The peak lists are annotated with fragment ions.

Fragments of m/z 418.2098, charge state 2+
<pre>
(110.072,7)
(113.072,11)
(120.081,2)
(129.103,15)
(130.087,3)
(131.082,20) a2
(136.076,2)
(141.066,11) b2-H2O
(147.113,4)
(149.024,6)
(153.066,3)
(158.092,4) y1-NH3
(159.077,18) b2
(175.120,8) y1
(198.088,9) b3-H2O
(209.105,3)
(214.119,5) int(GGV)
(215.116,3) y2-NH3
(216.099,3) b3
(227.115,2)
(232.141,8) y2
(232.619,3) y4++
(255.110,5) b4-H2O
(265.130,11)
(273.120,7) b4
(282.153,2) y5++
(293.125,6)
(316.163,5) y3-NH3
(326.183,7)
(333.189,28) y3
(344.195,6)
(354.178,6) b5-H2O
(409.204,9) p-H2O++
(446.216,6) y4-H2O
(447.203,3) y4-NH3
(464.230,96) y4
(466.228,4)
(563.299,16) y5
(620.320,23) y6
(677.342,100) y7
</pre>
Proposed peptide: GTGGVMTGR
Confidence: high, 99%
Formula: C32H58N12O12S
Calculated mass: 834.4018 Da
Precursor error: +3.9 ppm
Explained intensity: 81%
Species: Homo sapiens
Neutral mass: 834.405 Da

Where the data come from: Species: Homo sapiens. Fragmentation used: HCD.